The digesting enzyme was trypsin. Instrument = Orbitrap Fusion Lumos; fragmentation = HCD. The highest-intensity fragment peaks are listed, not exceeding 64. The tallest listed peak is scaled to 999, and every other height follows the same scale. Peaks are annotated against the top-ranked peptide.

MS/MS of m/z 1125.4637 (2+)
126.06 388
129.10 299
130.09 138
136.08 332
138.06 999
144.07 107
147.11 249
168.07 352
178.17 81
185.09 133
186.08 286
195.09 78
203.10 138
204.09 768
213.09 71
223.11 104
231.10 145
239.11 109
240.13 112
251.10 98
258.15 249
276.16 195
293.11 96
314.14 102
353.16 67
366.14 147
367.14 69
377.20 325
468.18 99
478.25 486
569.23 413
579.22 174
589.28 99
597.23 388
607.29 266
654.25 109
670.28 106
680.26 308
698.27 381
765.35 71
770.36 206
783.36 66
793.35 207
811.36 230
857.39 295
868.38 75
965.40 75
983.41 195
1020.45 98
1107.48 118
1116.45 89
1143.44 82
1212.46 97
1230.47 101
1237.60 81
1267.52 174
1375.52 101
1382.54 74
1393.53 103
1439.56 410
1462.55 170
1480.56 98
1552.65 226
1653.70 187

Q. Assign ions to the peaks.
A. 147.11 (y1 +K) | 276.16 (y2 +E) | 377.20 (y3 +T) | 478.25 (y4 +T) | 607.29 (y5 +E) | 770.36 (y6 +Y) | 857.39 (y7 +S) | 1020.45 (y8 +Y) | 1107.48 (y9 +S) | 1267.52 (y10 +C(+57.02)) | 1382.54 (y11 +D) | 1439.56 (y12 +G) | 1552.65 (y13 +L) | 1653.70 (y14 +T) | 231.10 (b2 +TE) | 597.23 (b6) | 698.27 (b7 +T) | 811.36 (b8 +L) | 868.38 (b9 +G) | 983.41 (b10 +D) | 1143.44 (b11 +C(+57.02)) | 1230.47 (b12 +S) | 1393.53 (b13 +Y) | 1480.56 (b14 +S) | 129.10 (y1-H2O) | 130.09 (y1-NH3) | 258.15 (y2-H2O) | 589.28 (y5-H2O) | 213.09 (b2-H2O) | 579.22 (b6-H2O) | 680.26 (b7-H2O) | 793.35 (b8-H2O) | 965.40 (b10-H2O) | 1212.46 (b12-H2O) | 1375.52 (b13-H2O) | 1462.55 (b14-H2O) | 203.10 (a2) | 569.23 (a6) | 670.28 (a7) | 783.36 (a8) | 1116.45 (precursor-H2O++) | 195.09 (int(GH)) | 223.11 (int(SY-CO)) | 239.11 (int(HT)) | 251.10 (int(SY)) | 293.11 (int(YE)) | 353.16 (int(GGHT)) | 367.14 (int(DGGH)) | 136.08 (imm(Y))

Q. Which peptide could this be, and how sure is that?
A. TEDGGHTLGDC(+57.02)SYSYETTEK, confident

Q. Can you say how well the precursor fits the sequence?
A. +2.8 ppm, based on a calculated m/z of 1125.4606.

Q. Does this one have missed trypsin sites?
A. Missed cleavages: none.